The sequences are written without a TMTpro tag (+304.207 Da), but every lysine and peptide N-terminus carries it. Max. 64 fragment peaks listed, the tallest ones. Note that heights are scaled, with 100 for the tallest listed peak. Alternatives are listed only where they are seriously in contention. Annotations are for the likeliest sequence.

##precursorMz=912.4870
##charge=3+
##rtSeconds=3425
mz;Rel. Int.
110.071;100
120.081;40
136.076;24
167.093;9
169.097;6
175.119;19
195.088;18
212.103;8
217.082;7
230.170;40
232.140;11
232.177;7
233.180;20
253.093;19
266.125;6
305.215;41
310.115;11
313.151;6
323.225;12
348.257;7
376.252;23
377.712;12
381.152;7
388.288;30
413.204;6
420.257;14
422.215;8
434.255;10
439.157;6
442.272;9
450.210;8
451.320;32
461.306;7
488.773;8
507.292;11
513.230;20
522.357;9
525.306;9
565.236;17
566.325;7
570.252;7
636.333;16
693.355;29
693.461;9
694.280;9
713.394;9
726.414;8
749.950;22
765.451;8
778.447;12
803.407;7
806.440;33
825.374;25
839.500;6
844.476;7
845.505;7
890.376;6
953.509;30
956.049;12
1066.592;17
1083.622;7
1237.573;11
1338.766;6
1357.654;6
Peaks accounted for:
m/z 513.230: y4
m/z 570.252: y5
m/z 825.374: y8
m/z 1237.573: y12
m/z 376.252: b1
m/z 507.292: b2
m/z 636.333: b3
m/z 693.355: b4
m/z 806.440: b5
m/z 953.509: b6
m/z 1066.592: b7
m/z 749.950: b8 2+
m/z 956.049: b12 2+
m/z 348.257: a1
m/z 778.447: a5
m/z 167.093: int. GH-CO
m/z 195.088: int. GH
m/z 253.093: int. HD
m/z 266.125: int. AGH
m/z 310.115: int. GHD
m/z 313.151: int. PSAG
m/z 381.152: int. AGHD
m/z 413.204: int. PSVE
m/z 439.157: int. GHDE
m/z 450.210: int. PSAGH
m/z 565.236: int. PSAGHD
m/z 693.461: int. FIK
m/z 110.071: H immonium
m/z 120.081: F immonium
m/z 305.215: tag ion
What it could be:
1) AMEGIFIKPSVEPSAGHDEL (0.99)
Molecular formula: C110[13C]14H197N25[15N]4O37S | Theoretical neutral mass: 2734.4497 Da | Mass error: -3.8 ppm | Share of listed intensity explained: 59% | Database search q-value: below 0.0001 | Protein match: Stromal cell-derived factor 2-like protein 1 (SDF2L1, Q9HCN8) | Precursor neutral mass: 2734.439 Da | Stretches of unproven order: P9-E12, P13-A15, H17-L20

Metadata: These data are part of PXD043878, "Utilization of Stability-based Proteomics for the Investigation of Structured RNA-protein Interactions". organism=Homo sapiens. Recorded for this sample: strain: LNCaP; material: nuclear lysate. Peptides were generated by digestion with trypsin. The spectra come from Orbitrap Exploris 480, and fragmentation was by HCD.